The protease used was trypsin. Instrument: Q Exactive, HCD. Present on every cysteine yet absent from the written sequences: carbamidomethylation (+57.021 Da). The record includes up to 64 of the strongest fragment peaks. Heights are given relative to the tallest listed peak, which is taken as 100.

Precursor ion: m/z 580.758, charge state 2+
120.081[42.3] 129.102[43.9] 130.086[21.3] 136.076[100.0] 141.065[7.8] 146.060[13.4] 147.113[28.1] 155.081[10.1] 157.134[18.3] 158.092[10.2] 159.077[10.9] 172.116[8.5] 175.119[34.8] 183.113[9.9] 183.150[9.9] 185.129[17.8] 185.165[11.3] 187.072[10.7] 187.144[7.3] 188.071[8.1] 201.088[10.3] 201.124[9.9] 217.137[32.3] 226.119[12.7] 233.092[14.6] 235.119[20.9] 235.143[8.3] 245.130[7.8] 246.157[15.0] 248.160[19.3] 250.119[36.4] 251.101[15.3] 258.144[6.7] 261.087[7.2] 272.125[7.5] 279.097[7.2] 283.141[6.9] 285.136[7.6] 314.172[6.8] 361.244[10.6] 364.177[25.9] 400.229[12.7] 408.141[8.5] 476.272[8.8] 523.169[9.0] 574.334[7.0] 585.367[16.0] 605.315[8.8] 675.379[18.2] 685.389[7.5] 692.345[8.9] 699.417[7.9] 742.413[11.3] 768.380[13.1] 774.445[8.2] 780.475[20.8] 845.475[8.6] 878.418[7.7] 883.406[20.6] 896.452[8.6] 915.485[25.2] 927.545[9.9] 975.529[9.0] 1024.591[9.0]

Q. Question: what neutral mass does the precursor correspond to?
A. Using (m/z − 1.00728) × 2, the mass is 1159.501 Da.

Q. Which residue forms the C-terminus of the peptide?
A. K, lysine.

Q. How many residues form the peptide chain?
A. Peptide length = 9 residues.

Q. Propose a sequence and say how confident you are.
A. NYDYEDLTK, probability 0.99

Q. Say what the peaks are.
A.
147.11 y1
248.16 y2
361.24 y3
476.27 y4
605.32 y5
768.38 y6
883.41 y7
129.10 y1-H2O
130.09 y1-NH3
261.09 b2-NH3
250.12 a2
408.14 internal DYE
523.17 internal DYED
136.08 imm. Y

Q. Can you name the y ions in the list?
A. y1, y2, y3, y4, y5, y6 and y7.

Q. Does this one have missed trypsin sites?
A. Count: 0.